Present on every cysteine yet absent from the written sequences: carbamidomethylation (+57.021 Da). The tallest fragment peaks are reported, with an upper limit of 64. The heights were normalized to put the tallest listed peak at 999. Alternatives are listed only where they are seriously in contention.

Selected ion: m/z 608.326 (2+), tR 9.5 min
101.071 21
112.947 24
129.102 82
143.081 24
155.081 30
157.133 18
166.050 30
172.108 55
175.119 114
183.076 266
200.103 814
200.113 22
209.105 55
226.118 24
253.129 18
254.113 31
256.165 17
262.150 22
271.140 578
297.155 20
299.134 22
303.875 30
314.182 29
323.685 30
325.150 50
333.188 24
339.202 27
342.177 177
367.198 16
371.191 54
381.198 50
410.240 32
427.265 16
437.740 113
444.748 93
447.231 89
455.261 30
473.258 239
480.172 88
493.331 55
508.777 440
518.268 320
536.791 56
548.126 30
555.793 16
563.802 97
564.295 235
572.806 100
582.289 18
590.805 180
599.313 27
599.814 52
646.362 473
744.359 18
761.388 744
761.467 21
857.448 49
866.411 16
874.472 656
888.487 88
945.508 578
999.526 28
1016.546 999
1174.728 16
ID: AQAALDKANASR (prob. 0.99)
Chemical formula: C49H86N18O18
Monoisotopic mass: 1214.6367 Da
Explained intensity: 87%
From protein: Laminin subunit beta-2 (LAMB2, P55268)
Protein positions: 1491-1502
Taxon: Homo sapiens
Precursor neutral mass: 1214.637 Da
Interpreted peaks:
1016.55	y_10
200.10	b_2
761.39	y_7
874.47	y_8
945.51	y_9
271.14	b_3
646.36	y_6
508.78	y_10++
518.27	y_5
183.08	b_2-NH3
473.26	y_9++
564.30	y_11-NH3++
342.18	b_4
175.12	y_1
437.74	y_8++
572.81	y_11++
563.80	y_11-H2O++
447.23	y_4
172.11	a_2
371.19	internal AALD
599.81	p-NH3++
381.20	y_7++
325.15	b_4-NH3
857.45	y_8-NH3
254.11	b_3-NH3
455.26	b_5
323.69	y_6++
314.18	a_4
999.53	y_10-NH3
143.08	internal AA
333.19	y_3
262.15	y_2
101.07	Q immonium
253.13	b_3-H2O
744.36	y_7-NH3
256.17	internal AAL
427.27	a_5

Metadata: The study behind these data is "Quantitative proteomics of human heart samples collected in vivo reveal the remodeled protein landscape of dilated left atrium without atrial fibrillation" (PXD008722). organism=Homo sapiens. Sample conditions: material: right atrium biopsy; clinical group: mitral valve regurgitation; fraction: 5. The digestion used trypsin. Fragmentation was carried out by HCD, with Q Exactive as the instrument.